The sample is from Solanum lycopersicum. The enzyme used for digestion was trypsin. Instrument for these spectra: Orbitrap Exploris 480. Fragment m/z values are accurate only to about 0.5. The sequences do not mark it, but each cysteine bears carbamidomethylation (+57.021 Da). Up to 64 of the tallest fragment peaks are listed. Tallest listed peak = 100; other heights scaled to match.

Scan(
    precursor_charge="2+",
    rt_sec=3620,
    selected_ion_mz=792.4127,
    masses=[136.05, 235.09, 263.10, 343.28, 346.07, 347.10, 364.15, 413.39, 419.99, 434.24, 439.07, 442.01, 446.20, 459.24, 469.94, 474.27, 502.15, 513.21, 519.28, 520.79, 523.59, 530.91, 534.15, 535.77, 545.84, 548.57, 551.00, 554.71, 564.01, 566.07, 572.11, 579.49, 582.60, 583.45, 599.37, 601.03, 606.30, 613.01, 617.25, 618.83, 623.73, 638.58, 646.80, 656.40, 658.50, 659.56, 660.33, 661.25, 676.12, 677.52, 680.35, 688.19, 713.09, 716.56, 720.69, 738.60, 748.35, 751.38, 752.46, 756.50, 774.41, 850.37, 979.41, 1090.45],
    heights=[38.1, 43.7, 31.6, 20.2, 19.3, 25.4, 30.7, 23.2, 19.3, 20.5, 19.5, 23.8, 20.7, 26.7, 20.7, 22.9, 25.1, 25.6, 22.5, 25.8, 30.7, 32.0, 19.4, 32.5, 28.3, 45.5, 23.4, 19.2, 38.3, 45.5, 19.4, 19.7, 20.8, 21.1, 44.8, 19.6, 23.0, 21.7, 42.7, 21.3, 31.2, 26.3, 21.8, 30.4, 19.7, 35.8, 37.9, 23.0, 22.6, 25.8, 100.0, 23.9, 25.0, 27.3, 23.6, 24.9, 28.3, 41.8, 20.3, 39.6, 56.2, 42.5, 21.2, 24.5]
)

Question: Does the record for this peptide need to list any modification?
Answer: No, none.

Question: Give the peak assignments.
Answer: 446.20 is y_4, 680.35 is y_6, 751.38 is y_7, 850.37 is y_8, 979.41 is y_9, 263.10 is b_2, 364.15 is b_3, 1090.45 is y_10-NH3, 346.07 is b_3-H2O, 459.24 is b_4-H2O, 235.09 is a_2, 136.05 is imm. Y, 752.46 is y_7 M+1

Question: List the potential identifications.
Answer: VYTLQEVAPHNNAK
Est. probability: 0.99